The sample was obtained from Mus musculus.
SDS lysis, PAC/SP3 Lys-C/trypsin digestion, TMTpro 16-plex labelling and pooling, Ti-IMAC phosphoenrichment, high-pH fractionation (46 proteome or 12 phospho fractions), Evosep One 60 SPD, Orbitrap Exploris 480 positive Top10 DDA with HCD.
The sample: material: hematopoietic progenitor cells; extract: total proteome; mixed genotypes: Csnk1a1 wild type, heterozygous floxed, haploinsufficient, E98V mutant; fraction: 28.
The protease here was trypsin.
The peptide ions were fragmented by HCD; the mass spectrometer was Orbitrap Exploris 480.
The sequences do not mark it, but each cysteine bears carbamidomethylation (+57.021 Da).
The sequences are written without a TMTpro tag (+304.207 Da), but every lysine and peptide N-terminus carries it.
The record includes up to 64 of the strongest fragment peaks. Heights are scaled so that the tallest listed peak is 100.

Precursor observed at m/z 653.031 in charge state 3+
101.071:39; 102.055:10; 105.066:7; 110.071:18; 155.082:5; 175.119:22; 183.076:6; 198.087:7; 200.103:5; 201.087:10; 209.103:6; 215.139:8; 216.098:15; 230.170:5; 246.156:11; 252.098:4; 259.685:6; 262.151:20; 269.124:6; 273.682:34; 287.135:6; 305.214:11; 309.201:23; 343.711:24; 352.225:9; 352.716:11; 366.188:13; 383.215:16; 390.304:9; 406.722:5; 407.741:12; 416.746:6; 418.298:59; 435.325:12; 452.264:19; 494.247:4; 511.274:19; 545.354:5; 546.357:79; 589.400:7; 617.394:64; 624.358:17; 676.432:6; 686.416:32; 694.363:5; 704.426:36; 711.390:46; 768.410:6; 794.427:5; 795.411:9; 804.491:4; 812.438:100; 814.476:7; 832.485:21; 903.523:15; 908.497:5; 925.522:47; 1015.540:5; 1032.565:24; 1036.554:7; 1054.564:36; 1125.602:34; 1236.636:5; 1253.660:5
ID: LQASQAEITSLQHAR
P(correct): 99%
Formula: C77[13C]7H142N24[15N]2O27
Observed mass: 1956.071 Da
Interpreted peaks: 101.071 is imm. Q | 102.055 is imm. E | 110.071 is imm. H | 175.119 is y1 | 183.076 is int(AE-H2O) | 198.087 is int(SQ-H2O) | 200.103 is int(QA) | 201.087 is int(AE) | 209.103 is int(HA) | 215.139 is int(IT) | 216.098 is int(SQ) | 246.156 is y2 | 269.124 is int(QAS-H2O) | 287.135 is int(QAS) | 305.214 is cleaved tag | 366.188 is y3-NH3 | 383.215 is y3 | 390.304 is a1 | 406.722 is y7++ | 418.298 is b1 | 494.247 is y4-NH3 | 511.274 is y4 | 546.357 is b2 | 589.400 is a3 | 617.394 is b3 | 624.358 is y5 | 676.432 is a4 | 686.416 is b4-H2O | 694.363 is y6-NH3 | 704.426 is b4 | 711.390 is y6 | 794.427 is y7-H2O | 795.411 is y7-NH3 | 804.491 is a5 | 812.438 is y7 | 814.476 is b5-H2O | 832.485 is b5 | 903.523 is b6 | 908.497 is y8-NH3 | 925.522 is y8 | 1015.540 is b7-NH3 | 1032.565 is b7 | 1036.554 is y9-H2O | 1054.564 is y9 | 1125.602 is y10 | 1236.636 is y11-NH3 | 1253.660 is y11